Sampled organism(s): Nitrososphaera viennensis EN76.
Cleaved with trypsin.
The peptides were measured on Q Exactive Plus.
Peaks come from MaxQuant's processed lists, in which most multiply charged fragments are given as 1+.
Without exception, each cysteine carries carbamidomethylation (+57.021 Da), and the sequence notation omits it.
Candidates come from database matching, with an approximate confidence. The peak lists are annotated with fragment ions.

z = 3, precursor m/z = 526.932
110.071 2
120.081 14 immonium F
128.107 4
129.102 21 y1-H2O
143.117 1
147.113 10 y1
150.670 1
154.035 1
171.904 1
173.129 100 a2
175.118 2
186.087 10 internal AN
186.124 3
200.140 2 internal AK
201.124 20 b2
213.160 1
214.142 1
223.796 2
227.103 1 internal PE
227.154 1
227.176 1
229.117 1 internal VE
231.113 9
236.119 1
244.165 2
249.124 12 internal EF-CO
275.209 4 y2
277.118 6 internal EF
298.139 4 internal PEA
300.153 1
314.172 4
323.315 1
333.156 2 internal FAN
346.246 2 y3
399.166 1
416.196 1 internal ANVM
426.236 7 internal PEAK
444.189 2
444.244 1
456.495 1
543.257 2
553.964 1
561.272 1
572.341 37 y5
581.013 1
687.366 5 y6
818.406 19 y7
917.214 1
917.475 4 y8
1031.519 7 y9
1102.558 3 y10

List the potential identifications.
* TVEFANVMDPEAKK [0.99]

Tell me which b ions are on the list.
b2.